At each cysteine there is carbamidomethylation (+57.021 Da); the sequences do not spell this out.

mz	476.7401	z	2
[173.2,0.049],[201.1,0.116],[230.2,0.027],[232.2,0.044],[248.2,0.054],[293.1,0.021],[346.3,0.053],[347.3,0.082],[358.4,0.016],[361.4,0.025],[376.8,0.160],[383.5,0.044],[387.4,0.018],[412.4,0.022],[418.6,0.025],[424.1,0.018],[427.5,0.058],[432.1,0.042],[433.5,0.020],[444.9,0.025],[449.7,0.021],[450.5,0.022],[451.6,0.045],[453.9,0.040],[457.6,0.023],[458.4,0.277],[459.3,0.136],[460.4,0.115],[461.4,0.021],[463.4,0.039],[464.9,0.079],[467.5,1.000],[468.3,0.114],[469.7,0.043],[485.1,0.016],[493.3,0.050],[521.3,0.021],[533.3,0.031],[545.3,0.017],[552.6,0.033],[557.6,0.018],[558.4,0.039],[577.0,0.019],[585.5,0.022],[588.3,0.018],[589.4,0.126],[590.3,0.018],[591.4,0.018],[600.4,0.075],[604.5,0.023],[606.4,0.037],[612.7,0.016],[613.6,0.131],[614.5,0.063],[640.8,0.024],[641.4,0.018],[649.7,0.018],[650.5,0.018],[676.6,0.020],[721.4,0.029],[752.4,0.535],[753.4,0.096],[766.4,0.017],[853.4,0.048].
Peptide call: VTYEIDGR, 99%
Modifications: none
Formula: C41H65N11O15
Backbone bonds with an ion: 6 of 7
Fragment ions: 232.2 y2 | 347.3 y3 | 589.4 y5 | 752.4 y6 | 376.8 y6(2+) | 853.4 y7 | 201.1 b2 | 493.3 b4 | 606.4 b5 | 721.4 b6 | 346.3 b3-H2O | 173.2 a2 | 467.5 parent-H2O(2+) | 590.3 y5 13C | 753.4 y6 13C

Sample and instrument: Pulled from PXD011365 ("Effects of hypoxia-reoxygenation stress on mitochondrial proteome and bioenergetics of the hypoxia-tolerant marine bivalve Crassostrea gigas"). The biological source of the sample is Magallana gigas. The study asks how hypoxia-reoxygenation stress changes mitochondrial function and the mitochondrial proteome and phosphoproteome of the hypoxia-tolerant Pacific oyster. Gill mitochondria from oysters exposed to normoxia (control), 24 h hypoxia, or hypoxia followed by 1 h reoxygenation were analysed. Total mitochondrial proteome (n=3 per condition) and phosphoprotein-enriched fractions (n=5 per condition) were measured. Digestion enzyme: trypsin. Fragment masses are of low resolution, good to about 0.5 m/z.